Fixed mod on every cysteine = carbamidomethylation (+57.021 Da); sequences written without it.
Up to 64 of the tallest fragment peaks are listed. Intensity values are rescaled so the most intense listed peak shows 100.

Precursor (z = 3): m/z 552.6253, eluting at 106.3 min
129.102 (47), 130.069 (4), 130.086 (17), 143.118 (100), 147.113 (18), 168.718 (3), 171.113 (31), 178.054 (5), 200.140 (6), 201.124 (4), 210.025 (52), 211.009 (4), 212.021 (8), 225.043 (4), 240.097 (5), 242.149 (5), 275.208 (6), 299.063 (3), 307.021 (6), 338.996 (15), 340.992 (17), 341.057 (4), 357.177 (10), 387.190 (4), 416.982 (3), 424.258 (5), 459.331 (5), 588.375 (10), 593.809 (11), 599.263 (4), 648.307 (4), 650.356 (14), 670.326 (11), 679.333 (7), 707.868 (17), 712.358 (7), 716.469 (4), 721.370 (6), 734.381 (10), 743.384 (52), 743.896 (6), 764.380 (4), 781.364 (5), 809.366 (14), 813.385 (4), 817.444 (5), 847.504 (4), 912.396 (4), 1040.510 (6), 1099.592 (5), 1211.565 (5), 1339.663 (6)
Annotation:
mz,ion
147.113,y1
275.208,y2
459.331,y4
588.375,y5
716.469,y6
847.504,y7
424.258,y7++
1099.592,y9
593.809,y10++
650.356,y11++
707.868,y12++
743.384,y13++
171.113,b2
242.149,b3
357.177,b4
809.366,b8
129.102,y1-H2O
130.086,y1-NH3
734.381,y13-H2O++
143.118,a2
200.140,int(AK)
201.124,int(IS)
387.190,int(ADIS)
Peptide: GLADISTEMKELAKK + a sodium ion in place of a proton (+21.982 Da) (site open), 90%

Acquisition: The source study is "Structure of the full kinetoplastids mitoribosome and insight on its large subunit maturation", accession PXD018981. Species in the dataset: Leishmania tarentolae and Trypanosoma cruzi cruzi. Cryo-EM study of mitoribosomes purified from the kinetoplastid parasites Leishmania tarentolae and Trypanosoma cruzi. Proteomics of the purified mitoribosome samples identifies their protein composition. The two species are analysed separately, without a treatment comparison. Proteolysis: trypsin. Data acquired on Q Exactive.